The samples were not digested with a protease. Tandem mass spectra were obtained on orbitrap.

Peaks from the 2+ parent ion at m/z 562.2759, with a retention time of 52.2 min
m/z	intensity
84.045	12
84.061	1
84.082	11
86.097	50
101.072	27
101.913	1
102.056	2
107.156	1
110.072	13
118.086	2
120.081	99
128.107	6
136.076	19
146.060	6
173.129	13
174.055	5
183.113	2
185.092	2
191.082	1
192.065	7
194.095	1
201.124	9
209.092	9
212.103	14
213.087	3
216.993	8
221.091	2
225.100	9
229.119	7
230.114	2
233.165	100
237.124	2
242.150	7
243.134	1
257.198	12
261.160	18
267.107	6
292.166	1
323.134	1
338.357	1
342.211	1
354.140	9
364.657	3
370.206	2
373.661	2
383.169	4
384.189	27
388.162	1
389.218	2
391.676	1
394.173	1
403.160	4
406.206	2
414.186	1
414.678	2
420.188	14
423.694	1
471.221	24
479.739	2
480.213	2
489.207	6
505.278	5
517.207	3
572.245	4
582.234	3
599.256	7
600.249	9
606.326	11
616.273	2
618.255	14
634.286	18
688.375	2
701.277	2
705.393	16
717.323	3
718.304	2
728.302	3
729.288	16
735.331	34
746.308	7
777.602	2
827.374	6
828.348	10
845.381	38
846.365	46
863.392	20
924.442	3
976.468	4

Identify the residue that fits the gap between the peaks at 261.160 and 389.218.
Delta = 128.058; match: glutamine (Q) (residue mass 128.059).

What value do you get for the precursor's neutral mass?
First m/z − 1.00728, then × 2: 1122.537 Da.

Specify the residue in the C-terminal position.
Valine (V).

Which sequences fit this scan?
FLQTYSHEV - 0.99

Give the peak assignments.
imm. E-H2O (84.045); imm. L/I (86.097); imm. Q (101.072); imm. E (102.056); imm. H (110.072); y1 (118.086); imm. F (120.081); imm. Y (136.076); internal QT-H2O (212.103); internal SH (225.100); y2-H2O (229.119); internal QT (230.114); a2 (233.165); internal LQ (242.150); b2 (261.160); internal HE (267.107); internal SHE (354.140); y3 (384.189); internal YSH (388.162); b3 (389.218); y4 (471.221); y8-H2O++ (479.739); internal QTYS (480.213); internal TYSH (489.207); internal YSHE (517.207); y5-H2O (616.273); y5 (634.286); y6-H2O (717.323); y6 (735.331); y7-H2O (845.381); y7-NH3 (846.365); y7 (863.392); y8 (976.468)

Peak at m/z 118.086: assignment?
The ion observed at m/z 118.086 is y1. It represents the last residue (V), charge 1+.

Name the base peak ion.
Identity of m/z 233.165: a2 - the first 2 residues (FL), charge 1+, minus CO.

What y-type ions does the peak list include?
y1, y3, y4, y5, y6, y7 and y8.

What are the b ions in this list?
b2 and b3.